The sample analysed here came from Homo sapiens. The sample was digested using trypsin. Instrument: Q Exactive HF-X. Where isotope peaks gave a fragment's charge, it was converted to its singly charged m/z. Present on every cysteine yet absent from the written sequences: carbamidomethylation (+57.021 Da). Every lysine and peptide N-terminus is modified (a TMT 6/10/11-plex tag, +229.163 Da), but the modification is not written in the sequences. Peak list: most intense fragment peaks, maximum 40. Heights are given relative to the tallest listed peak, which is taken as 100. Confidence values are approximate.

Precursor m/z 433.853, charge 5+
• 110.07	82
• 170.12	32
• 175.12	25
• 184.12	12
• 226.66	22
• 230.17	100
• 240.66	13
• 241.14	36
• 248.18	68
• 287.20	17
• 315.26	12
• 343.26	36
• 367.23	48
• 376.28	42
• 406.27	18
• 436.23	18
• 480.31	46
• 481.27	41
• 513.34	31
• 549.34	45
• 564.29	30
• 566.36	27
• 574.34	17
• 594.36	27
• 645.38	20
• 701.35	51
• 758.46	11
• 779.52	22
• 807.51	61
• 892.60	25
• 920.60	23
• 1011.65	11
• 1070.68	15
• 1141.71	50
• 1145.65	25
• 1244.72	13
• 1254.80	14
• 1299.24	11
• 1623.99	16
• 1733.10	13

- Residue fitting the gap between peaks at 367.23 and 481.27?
  A difference of 114.04 is observed; it matches asparagine (N), residue mass 114.04.

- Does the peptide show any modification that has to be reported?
  No.

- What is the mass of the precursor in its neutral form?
  With 1.00728 as the proton mass, (m/z − 1.00728) × 5 = 2164.229 Da.

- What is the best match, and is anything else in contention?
  1. HNLLASKEIHQFNR (prob. 0.99)

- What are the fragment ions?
  110.07 H immonium; 175.12 y1; 184.12 b1++; 230.17 cleaved tag; 241.14 b2++; 367.23 b1; 436.23 y3; 481.27 b2; 564.29 y4; 566.36 a3; 574.34 internal-SKE; 594.36 b3; 645.38 internal-ASKE; 701.35 y5

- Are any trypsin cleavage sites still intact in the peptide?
  1 missed: after K7.